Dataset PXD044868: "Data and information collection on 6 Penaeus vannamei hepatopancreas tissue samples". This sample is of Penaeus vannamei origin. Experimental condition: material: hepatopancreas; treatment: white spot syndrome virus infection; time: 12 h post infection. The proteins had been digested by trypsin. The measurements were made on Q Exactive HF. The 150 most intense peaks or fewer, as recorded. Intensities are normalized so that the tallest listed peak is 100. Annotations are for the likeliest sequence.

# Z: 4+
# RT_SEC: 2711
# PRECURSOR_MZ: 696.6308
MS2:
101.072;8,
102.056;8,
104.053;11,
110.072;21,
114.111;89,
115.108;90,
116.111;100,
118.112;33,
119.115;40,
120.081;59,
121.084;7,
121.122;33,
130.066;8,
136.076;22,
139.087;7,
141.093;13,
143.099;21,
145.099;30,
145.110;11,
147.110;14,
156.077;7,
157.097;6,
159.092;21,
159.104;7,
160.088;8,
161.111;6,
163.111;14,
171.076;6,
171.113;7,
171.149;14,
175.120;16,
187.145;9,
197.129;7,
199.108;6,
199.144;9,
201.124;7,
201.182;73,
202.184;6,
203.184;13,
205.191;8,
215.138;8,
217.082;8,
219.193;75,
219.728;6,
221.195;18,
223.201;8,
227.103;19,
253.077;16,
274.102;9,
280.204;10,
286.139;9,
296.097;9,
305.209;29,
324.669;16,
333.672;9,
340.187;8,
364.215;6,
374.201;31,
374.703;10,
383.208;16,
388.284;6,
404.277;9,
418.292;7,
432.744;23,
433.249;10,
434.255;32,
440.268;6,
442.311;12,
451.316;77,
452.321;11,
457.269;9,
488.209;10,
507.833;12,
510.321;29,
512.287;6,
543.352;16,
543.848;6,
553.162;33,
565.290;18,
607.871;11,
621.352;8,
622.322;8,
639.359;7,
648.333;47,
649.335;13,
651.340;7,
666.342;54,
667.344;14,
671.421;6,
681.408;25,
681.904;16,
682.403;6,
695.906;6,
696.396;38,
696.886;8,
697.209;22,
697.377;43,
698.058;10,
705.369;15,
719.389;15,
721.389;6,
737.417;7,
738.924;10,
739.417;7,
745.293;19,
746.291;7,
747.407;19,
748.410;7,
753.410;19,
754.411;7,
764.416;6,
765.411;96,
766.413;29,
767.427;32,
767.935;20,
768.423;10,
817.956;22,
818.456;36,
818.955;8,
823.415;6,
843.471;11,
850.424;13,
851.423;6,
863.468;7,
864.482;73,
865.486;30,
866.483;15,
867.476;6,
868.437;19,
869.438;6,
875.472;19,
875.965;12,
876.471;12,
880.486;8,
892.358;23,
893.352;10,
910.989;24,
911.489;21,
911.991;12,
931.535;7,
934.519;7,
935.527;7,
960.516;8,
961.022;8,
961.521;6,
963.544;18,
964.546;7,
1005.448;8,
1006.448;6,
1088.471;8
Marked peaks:
reporter ion 116.111
b4 765.411
reporter ion 115.108
reporter ion 114.111
y1 451.316
b5 864.482
b3 666.342
b3-H2O 648.333
reporter ion 119.115
y9²⁺ M+1 818.456
reporter ion 118.112
reporter ion 121.122
y8²⁺ 767.427
b1 434.255
b5 M+1 865.486
b4 M+1 766.413
y6²⁺ 681.408
y11²⁺ 910.989
y9²⁺ 817.956
y11²⁺ M+1 911.489
y8²⁺ M+1 767.935
b4-H2O 747.407
y10²⁺ 875.472
b2 565.290
b6 963.544
y4²⁺ 543.352
y6²⁺ M+1 681.904
b5 M+2 866.483
b3 M+1 667.344
b3-H2O M+1 649.335
y3²⁺ 507.833
y11²⁺ M+2 911.991
y2²⁺ 442.311
immonium M 104.053
y5²⁺ 607.871
y1 M+1 452.321
y7²⁺ 738.924
int(DTG) 274.102
int(VAD) 286.139
y12²⁺ M+1 961.022
y9²⁺ M+2 818.955
immonium E 102.056
y12²⁺ 960.516
b6 M+1 964.546
b4-H2O M+1 748.410
a4 737.417
y12²⁺ M+2 961.521
y6²⁺ M+2 682.403
Assignment: (itraq8)-EMTVVVADTGDFEAMK(itraq8)K(itraq8)
Chance of being right: 99%
Elemental formula: C101[13C]21H203N28[15N]3O37S2; Matched intensity: 49%